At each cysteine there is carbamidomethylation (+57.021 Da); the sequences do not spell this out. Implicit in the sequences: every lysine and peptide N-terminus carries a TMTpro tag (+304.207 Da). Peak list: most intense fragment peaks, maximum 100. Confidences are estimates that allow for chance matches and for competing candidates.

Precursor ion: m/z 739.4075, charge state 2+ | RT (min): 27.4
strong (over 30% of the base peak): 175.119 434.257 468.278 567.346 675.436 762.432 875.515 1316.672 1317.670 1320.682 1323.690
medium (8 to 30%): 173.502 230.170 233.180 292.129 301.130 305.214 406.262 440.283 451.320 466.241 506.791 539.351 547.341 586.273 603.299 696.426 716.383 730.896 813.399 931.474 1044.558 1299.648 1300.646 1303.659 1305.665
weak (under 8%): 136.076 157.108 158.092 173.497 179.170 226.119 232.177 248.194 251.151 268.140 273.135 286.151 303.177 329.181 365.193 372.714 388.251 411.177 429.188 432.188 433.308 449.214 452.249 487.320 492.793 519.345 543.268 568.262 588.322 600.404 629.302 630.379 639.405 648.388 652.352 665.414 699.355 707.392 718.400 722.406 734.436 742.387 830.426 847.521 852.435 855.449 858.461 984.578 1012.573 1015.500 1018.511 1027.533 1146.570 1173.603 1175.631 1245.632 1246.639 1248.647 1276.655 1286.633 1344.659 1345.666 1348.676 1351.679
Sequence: EITNIHYQR
Match confidence: 99%
Elemental formula: C59[13C]7H105N17[15N]2O19
Monoisotopic mass: 1476.8010 Da
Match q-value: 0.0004
From protein: Contactin-1 (Cntn1, Q63198)
Precursor neutral mass: 1476.800 Da
Order taken from the database: none
Identified fragments: b5 = 875.515, b1 = 434.257, b4 = 762.432, y1 = 175.119, y8 = 1044.558, y4-NH3 = 586.273, cleaved tag = 305.214, y3 = 466.241, y4 = 603.299, b6²⁺ = 506.791, y7 = 931.474, precursor-NH3²⁺ = 730.896, b2 = 547.341, y6-NH3 = 813.399, y5 = 716.383, a1 = 406.262, y3-NH3 = 449.214, y2 = 303.177, a5 = 847.521, y6 = 830.426, b3 = 648.388, y2-NH3 = 286.151, y1-NH3 = 158.092, ITN internal = 329.181, b6 = 1012.573, b7²⁺ = 588.322, HYQ internal = 429.188, immonium Y = 136.076, y8-NH3 = 1027.533, a2 = 519.345, a4 = 734.436, b7 = 1175.631, NIH internal = 365.193, a6 = 984.578, b3-H2O = 630.379, y5-NH3 = 699.355, b8²⁺ = 652.352, y1-H2O = 157.108

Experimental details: The sample was taken from Rattus norvegicus. Sample details: material: whole brain. The enzyme used for digestion was trypsin. MS instrument: Orbitrap Fusion | fragmentation: HCD.